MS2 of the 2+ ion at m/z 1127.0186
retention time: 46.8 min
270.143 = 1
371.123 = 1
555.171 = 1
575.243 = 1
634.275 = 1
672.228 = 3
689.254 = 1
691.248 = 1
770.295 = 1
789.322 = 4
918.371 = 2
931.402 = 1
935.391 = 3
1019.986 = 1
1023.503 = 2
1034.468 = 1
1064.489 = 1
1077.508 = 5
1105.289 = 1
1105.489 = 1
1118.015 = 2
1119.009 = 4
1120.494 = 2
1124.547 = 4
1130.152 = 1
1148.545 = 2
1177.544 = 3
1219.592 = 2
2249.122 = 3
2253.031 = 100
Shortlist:
- QSGDWDVFVAATNQTSQGWR (probable)
Mods: none
Chemical formula: C98H141N29O33
Mass error: -0.9 ppm
Intensity explained: 78%
Cleavages seen: 5 of 19
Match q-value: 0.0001
Source protein: TonB dependent receptor (CCNA_03615, A0A0H3CDK2)
Location: 204-223
Precursor neutral mass: 2252.023 Da
Order not fixed by the main ion series: Q1-D6, V7-F8, T12-R20
Annotated peaks:
  1077.508 y_9
  1148.545 y_10
  1219.592 y_11
  689.254 b_6
  935.391 b_8
  1034.468 b_9
  1105.489 b_10
  371.123 b_4-NH3
  672.228 b_6-NH3
  918.371 b_8-NH3
  1118.015 parent-H2O²⁺
  2253.031 parent

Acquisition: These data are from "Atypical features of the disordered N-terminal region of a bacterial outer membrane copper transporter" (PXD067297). Sample origin: Caulobacter vibrioides NA1000. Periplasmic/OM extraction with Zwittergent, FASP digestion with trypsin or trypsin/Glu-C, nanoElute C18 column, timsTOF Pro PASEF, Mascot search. Sample conditions: strain: NA1000; medium: PYE. Enzyme: trypsin. Data were collected on timsTOF Pro.